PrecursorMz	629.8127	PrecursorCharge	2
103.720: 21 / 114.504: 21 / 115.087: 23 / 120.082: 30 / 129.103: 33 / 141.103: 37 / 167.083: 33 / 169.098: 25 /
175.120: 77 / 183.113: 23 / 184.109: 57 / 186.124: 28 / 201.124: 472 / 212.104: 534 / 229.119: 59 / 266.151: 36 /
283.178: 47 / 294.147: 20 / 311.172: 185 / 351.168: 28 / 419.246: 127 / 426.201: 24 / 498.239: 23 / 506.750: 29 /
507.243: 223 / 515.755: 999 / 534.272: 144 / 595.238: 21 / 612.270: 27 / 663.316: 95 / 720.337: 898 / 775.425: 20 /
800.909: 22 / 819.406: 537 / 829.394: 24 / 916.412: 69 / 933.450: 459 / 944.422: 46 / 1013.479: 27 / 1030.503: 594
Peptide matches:
- DIPNVGEDMLR, very high, 99%
Modifications: none | Chemical formula: C52H87N15O19S | Theoretical neutral mass: 1257.6023 Da | Precursor mass error: +6.8 ppm | Intensity explained: 89% | Backbone bonds with an ion: 8 of 10 | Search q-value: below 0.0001 | Source protein: DNA-directed RNA polymerase subunit beta (rpoB, Q727C7) | Protein positions: 852-862 | Residues the ladder does not order: D1-I2, M9-L10
Peaks accounted for:
* 175.12 = y1
* 419.25 = y3
* 534.27 = y4
* 663.32 = y5
* 720.34 = y6
* 819.41 = y7
* 933.45 = y8
* 1030.50 = y9
* 515.76 = y9++
* 229.12 = b2
* 1013.48 = y9-NH3
* 506.75 = y9-H2O++
* 507.24 = y9-NH3++
* 201.12 = a2
* 184.11 = int. PN-CO
* 212.10 = int. PN
* 311.17 = int. PNV

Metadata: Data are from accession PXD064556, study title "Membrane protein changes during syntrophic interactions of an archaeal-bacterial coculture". The study's record names Nitratidesulfovibrio vulgaris str. Hildenborough and Methanococcus maripaludis S2. Conditions of this sample: material: whole cells; medium: CCMA medium, anaerobic, 37 °C; time: stationary phase. Peptides were generated by digestion with trypsin. Precursors were fragmented using HCD; instrument: Orbitrap Exploris 480.